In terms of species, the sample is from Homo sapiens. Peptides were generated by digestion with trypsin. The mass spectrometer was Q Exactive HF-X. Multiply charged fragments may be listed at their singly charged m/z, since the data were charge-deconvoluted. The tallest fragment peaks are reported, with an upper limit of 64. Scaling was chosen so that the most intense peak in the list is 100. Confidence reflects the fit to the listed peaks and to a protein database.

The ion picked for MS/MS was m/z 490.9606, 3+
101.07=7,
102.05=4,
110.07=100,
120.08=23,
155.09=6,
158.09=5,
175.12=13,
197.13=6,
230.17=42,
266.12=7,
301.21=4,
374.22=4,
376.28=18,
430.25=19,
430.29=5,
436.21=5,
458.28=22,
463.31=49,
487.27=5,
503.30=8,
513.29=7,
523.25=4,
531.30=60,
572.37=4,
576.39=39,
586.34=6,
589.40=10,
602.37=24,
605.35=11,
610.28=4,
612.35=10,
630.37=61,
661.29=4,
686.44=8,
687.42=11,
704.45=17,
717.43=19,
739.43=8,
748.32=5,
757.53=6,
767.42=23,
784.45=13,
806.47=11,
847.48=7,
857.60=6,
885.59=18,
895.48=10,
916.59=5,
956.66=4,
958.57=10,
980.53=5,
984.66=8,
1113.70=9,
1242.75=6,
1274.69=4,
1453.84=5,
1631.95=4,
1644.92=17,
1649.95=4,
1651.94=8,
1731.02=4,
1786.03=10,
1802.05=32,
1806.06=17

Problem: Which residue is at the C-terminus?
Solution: Lysine, symbol K.

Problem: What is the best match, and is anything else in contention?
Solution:
  [TMT6plex]-AETVHQLSK[TMT6plex], probability 99%

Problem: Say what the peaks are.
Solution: Imm-Q 101.07, Imm-E 102.05, Imm-H 110.07, cleaved tag 230.17, int(HQ) 266.12, b1 301.21, y1 376.28, b2 430.25, y2 463.31, a3 503.30, b3-H2O 513.29, b3 531.30, y3 576.39, a4 602.37, b4-H2O 612.35, b4 630.37, y4-H2O 686.44, y4-NH3 687.42, y4 704.45, a5 739.43, b5 767.42, b6 895.48

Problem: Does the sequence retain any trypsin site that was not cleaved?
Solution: None present.

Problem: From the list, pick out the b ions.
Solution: b1, b2, b3, b4, b5 and b6.

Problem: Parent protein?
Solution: Spectrin beta chain, non-erythrocytic 1 (SPTBN1, Q01082), residues 1645 to 1653.